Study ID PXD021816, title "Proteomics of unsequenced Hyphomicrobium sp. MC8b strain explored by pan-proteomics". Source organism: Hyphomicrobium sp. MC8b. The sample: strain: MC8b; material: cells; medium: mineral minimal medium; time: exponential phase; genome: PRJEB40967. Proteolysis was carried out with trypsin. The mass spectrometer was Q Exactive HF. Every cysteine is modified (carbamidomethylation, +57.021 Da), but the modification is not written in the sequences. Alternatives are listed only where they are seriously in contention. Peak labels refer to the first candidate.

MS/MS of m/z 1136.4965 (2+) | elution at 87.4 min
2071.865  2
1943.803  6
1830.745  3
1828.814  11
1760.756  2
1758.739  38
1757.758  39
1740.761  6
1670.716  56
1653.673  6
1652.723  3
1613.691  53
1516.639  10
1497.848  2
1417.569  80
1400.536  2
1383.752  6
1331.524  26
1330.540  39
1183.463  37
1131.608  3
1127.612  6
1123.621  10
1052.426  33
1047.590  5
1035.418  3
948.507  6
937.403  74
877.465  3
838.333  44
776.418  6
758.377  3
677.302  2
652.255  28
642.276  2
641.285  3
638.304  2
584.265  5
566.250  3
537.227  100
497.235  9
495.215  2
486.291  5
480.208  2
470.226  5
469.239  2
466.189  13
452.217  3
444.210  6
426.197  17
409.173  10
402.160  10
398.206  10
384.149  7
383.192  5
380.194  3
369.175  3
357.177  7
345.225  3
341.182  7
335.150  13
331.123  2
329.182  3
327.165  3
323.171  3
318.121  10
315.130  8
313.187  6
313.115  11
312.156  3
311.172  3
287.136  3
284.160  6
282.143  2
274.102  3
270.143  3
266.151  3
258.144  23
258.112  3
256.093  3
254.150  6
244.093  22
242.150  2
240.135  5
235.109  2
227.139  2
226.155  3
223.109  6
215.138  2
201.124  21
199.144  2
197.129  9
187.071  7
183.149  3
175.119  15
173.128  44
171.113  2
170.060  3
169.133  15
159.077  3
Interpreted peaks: y1+ +R 175.119; y2+ +C 335.150; y3+ +M 466.189; y4+ +A 537.227; y5+ +D 652.255; y6+ +W 838.333; y7+ +V 937.403; y8+ +D 1052.426; y9+ +M 1183.463; y10+ +F 1330.540; y11+ +S 1417.569; y12+ +V 1516.639; y13+ +P 1613.691; y14+ +G 1670.716; y15+ +S 1757.758; y17+ +DA 1943.803; y19+ +GA 2071.865; b2+ +SI 201.124; b3+ +G 258.144; b4+ +A 329.182; b5+ +D 444.210; y2-NH3+ 318.121; y11-NH3+ 1400.536; y14-NH3+ 1653.673; b3-H2O+ 240.135; b4-H2O+ 311.172; b5-H2O+ 426.197; b6-H2O+ 497.235; b7-H2O+ 584.265; b8-H2O+ 641.285; a2+ 173.128; int(AS) 159.077; int(PV-CO) 169.133; int(IG) 171.113; int(AD) 187.071; int(PV) 197.129; int(SF) 235.109; int(IGA) 242.150; int(GAD) 244.093; int(GPV) 254.150; int(DAS-H2O) 256.093; int(PVS-H2O) 266.151; int(DAS) 274.102; int(PVS) 284.160; int(GADA) 315.130; int(DASG) 331.123; int(SGPV) 341.182; int(IGAD) 357.177
Shortlist:
- SIGADASGPVSFMDVWDAMCR (99%)
Molecular formula: C96H146N26O32S3
Precursor error: +1.1 ppm
Cleavages seen: 19 of 20
From protein: Vitamin B12-dependent ribonucleotide reductase (SAMN04488557_2751, A0A1I7NQ34)
Measured neutral mass: 2270.978 Da
Order not fixed by the main ion series: S1-I2